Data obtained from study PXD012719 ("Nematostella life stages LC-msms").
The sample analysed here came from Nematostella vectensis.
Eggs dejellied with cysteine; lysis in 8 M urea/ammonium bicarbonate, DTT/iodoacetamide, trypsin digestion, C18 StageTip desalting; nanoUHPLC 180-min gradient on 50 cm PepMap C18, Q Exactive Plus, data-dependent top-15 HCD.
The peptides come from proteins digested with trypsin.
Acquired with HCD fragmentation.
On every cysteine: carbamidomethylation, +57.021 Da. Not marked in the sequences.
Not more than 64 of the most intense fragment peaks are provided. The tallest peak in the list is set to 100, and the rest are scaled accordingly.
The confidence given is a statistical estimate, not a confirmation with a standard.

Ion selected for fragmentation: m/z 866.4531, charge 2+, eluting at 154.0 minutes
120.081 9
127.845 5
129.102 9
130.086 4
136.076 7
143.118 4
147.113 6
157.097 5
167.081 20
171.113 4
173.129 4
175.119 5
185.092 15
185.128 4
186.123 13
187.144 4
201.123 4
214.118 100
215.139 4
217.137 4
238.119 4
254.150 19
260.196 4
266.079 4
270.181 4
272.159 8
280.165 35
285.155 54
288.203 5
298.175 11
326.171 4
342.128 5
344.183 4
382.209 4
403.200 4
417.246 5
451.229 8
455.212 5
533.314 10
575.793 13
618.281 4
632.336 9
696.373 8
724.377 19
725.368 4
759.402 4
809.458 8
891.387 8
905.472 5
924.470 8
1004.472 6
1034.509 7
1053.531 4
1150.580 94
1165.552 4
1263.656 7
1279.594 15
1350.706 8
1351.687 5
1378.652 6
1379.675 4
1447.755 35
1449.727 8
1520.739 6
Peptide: [+43.0058]-GLAPSLPEDLYCLIK
Estimated probability: 0.85
PTMs: carbamylation on the N-terminus
Theoretical neutral mass: 1730.8913 Da
Matched intensity: 74%
Cleavages seen: 11 of 14
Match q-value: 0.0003
From protein: Small ribosomal subunit protein uS15 (NEMVEDRAFT_v1g235818, A7SQP1)
Position in protein: 79-93
Precursor neutral mass: 1730.892 Da
Residues the ladder does not order: G1-L2, E8-D9, C12-L13
Ions assigned:
- 129.102: y1-H2O
- 130.086: y1-NH3
- 136.076: immonium Y
- 147.113: y1
- 157.097: int PS-CO
- 167.081: int PS-H2O
- 173.129: int SL-CO
- 185.092: int PS
- 185.128: int LA
- 186.123: a2
- 201.123: int SL
- 214.118: b2
- 260.196: y2
- 280.165: int PSL-H2O
- 285.155: b3
- 298.175: int PSL
- 342.128: int PED
- 382.209: b4
- 451.229: b5-H2O
- 455.212: int LPED
- 533.314: y4
- 575.793: y9^2
- 618.281: int PEDLY
- 632.336: y10^2
- 696.373: y5
- 724.377: y12^2
- 809.458: y6
- 1053.531: y8
- 1150.580: y9
- 1263.656: y10
- 1350.706: y11
- 1447.755: y12